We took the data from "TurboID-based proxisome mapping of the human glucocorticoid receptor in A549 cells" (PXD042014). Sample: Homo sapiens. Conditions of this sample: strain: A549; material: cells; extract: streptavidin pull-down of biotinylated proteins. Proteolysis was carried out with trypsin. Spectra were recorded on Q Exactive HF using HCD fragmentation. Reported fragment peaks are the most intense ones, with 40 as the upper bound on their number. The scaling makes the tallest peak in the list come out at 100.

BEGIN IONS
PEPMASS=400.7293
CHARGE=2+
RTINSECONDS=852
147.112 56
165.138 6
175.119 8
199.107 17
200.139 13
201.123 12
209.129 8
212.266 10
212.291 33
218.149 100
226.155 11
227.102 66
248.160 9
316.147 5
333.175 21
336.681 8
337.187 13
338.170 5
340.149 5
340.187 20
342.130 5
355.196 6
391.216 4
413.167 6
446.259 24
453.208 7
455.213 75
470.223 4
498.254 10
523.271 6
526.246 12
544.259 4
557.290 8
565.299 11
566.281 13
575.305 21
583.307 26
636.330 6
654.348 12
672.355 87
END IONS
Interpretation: (+42.01)-PSDLAKK
Est. probability: 55%
Alternative assignments: PDELAKK [10%]; other [35%]
The evidence is split between these peptides.
Marked peaks (best match): 147.11 -> y1, 227.10 -> b2, 342.13 -> b3, 455.21 -> b4, 526.25 -> b5, 654.35 -> b6, 636.33 -> b6-H2O, 199.11 -> a2, 498.25 -> a5